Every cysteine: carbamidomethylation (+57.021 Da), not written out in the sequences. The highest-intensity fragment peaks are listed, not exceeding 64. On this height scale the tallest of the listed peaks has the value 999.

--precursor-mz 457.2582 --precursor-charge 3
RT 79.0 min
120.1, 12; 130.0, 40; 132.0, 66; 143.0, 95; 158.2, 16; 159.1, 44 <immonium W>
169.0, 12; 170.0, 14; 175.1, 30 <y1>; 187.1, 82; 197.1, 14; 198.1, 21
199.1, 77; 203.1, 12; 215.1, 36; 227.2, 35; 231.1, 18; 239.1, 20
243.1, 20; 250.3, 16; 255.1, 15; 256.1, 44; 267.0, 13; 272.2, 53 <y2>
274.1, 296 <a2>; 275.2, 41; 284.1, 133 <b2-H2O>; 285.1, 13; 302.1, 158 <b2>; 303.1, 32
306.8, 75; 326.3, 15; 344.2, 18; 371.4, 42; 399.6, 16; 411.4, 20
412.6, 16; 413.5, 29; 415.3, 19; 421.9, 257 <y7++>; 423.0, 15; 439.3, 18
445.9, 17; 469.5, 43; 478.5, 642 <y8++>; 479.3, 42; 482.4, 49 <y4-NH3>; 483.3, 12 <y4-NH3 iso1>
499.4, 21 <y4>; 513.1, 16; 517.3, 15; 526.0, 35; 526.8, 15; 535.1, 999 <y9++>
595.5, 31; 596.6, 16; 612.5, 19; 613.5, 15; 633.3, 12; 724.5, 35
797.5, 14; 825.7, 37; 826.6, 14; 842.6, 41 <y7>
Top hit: DWLLTELARPR (confidence 99%)
Elemental formula: C62H100N18O17 | Theoretical neutral mass: 1368.7514 Da | Matched intensity: 66% | Backbone bonds with an ion: 6 of 10 | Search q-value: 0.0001 | Precursor neutral mass: 1368.753 Da

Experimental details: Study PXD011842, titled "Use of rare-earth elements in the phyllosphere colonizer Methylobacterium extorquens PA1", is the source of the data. The analysed material came from Methylorubrum extorquens PA1. The protease used was trypsin. Instrument = Orbitrap Fusion; fragmentation = HCD. The fragment scans are low resolution (about ±0.5 m/z).